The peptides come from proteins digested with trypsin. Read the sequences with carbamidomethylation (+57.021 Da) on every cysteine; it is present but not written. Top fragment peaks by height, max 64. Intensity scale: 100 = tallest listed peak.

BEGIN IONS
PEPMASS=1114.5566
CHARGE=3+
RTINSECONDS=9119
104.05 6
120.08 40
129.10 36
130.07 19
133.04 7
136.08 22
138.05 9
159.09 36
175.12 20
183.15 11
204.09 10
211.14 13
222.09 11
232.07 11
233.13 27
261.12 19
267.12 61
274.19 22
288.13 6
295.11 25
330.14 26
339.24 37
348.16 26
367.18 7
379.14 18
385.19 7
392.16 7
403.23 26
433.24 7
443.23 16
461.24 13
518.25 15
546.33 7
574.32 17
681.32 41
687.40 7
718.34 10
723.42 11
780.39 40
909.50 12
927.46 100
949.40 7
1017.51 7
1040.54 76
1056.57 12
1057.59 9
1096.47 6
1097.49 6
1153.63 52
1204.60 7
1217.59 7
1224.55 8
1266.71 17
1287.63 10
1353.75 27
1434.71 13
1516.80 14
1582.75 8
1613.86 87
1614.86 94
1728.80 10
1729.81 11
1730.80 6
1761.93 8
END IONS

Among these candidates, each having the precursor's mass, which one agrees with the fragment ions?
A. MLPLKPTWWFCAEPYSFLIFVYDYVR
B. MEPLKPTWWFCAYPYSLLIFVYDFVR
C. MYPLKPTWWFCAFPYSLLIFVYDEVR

C, sequence MYPLKPTWWFCAFPYSLLIFVYDEVR. Looking at matched b and y ions, we get 3 for A, 2 for B and 17 for C.

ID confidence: 99%
Annotated peaks:
y(7): 927.46
y(13) iso1: 1614.86
y(13): 1613.86
y(8): 1040.54
a(2): 267.12
y(9): 1153.63
y(5): 681.32
y(6): 780.39
imm F: 120.08
internal PLK: 339.24
imm W: 159.09
y(11): 1353.75
internal YP-CO: 233.13
internal PYS: 348.16
y(3): 403.23
internal PYS-H2O: 330.14
b(2): 295.11
y(2): 274.19
imm Y: 136.08
y(1): 175.12
internal YP: 261.12
internal FCA: 379.14
y(10): 1266.71
internal PYSLL: 574.32
y(4): 518.25
y(12): 1516.80
internal PYSL: 461.24
internal PL: 211.14
internal PLKPTW: 723.42
b(13) iso1: 1729.81
internal CA: 232.07
internal PL-CO: 183.15
b(13): 1728.80
internal PTWWF: 718.34
imm C(cam): 133.04
b(3): 392.16
internal PYSLLI: 687.40
b(8): 1017.51
internal PTW-H2O: 367.18
internal PTW: 385.19
imm M: 104.05
internal TW: 288.13